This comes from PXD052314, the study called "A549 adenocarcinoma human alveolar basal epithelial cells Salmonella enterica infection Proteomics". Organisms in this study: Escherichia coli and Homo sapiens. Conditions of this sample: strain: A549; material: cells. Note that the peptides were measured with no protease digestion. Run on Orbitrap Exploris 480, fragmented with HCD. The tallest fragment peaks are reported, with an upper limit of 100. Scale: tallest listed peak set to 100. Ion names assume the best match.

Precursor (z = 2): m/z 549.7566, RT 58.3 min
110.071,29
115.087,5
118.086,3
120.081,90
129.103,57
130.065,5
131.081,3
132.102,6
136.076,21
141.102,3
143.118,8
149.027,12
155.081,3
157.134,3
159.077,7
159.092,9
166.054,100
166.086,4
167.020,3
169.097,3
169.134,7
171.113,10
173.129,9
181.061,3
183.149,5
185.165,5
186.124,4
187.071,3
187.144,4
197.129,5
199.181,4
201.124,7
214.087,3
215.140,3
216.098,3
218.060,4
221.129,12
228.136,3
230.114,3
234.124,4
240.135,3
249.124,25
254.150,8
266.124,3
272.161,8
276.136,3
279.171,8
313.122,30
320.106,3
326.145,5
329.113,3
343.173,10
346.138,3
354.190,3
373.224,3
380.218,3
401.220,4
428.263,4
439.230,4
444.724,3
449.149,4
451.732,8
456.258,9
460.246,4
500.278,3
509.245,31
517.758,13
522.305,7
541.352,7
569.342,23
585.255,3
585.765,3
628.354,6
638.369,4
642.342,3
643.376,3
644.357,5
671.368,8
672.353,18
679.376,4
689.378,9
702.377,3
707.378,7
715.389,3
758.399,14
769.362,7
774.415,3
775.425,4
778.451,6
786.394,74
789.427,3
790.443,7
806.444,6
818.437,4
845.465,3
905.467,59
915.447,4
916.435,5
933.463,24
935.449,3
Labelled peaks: 166.054 -> y1 +M(ox), 313.122 -> y2 +F, 187.071 -> b2 +DA, 343.173 -> b3 +R, 456.258 -> b4 +L, 569.342 -> b5 +L, 672.353 -> b6 +C, 786.394 -> b7 +N, 933.463 -> b8 +F, 249.124 -> y2-CH4SO, 326.145 -> b3-NH3, 439.230 -> b4-NH3, 769.362 -> b7-NH3, 915.447 -> b8-H2O, 916.435 -> b8-NH3, 159.077 -> a2, 428.263 -> a4, 644.357 -> a6, 758.399 -> a7, 905.467 -> a8, 517.758 -> precursor-CH4SO++, 218.060 -> int. CN, 120.081 -> imm(F)
Peptide: DARLLCNFM(ox) 99%
PTMs: oxidation on M9; Formula: C46H75N13O14S2; Calculated monoisotopic mass: 1097.4998 Da; Explained intensity: 53%; From protein: Proteasome subunit alpha type-1 (PSMA1, P25786); Residues: 80-88; Taxon: Homo sapiens; Order taken from the database: D1-A2